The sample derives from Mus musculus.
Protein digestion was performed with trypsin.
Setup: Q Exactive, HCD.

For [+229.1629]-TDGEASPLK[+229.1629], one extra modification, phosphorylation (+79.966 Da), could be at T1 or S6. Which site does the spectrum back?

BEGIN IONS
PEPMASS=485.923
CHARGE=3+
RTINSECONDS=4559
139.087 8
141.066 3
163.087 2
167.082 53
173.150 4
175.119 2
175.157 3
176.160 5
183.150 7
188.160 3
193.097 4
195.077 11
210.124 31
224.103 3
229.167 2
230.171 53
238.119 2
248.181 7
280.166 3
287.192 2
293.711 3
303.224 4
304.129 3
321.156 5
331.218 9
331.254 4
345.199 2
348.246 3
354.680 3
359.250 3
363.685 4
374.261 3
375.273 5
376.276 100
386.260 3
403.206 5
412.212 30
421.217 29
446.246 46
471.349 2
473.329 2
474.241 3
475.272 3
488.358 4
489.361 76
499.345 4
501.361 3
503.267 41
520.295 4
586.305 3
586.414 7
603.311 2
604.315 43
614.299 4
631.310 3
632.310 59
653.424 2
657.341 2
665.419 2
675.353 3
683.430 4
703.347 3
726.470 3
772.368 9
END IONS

b2 at 446.246, b3 at 503.267 and b4 at 632.310: consistent with S6, not with T1. Position of the modification: S6. Written out: [+229.1629]-TDGEAS[+79.9663]PLK[+229.1629].

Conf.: 99%
Assignments:
376.28	y1
489.36	y2
586.41	y3
293.71	y3++
331.22	b1
446.25	b2
503.27	b3
632.31	b4
703.35	b5
359.25	y1-NH3
471.35	y2-H2O
726.47	y5-H3PO4
614.30	b4-H2O
772.37	b6-H3PO4
303.22	a1
475.27	a3
604.32	a4
675.35	a5
230.17	intact tag